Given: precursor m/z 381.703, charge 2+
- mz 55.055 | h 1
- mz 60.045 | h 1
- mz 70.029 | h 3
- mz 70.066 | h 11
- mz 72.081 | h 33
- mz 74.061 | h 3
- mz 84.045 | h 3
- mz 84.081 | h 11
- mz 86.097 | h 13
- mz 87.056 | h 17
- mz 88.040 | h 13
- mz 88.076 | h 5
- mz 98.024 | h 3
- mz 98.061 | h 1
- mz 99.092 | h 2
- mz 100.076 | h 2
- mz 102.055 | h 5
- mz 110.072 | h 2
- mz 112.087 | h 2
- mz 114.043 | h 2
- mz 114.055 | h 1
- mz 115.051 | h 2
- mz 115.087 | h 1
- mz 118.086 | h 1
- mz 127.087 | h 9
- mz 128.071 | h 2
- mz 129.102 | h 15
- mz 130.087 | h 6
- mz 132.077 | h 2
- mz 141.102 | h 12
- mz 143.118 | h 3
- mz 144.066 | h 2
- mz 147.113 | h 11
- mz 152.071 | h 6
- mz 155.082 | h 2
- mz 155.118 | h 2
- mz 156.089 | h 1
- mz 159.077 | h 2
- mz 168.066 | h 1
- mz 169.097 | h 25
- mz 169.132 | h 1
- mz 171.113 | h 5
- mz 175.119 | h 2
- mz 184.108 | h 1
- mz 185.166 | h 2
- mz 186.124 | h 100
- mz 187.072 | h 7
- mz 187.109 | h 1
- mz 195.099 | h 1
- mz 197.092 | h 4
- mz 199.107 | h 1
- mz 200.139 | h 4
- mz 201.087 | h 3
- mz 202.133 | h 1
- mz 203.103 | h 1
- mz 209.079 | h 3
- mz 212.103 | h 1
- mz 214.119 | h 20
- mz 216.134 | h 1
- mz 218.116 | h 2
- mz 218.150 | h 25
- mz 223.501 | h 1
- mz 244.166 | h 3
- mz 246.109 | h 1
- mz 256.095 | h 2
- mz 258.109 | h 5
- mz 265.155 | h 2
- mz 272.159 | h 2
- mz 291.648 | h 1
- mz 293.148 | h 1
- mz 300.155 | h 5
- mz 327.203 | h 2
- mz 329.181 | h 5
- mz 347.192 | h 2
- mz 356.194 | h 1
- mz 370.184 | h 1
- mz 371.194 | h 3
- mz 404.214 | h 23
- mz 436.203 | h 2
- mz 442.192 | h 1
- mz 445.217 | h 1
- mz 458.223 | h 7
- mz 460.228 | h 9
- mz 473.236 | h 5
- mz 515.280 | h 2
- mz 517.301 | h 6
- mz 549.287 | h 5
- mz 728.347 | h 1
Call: unidentified
Precursor neutral mass: 761.391 Da

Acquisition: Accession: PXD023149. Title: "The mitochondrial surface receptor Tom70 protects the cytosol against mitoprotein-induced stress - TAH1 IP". Material from Saccharomyces cerevisiae was analysed. Experimental condition: material: cell lysate; extract: GFP-Trap immunoprecipitate. Proteolysis was carried out with trypsin. Spectra were acquired on Q Exactive HF. Charge deconvolution was applied to those fragments whose charge was readable.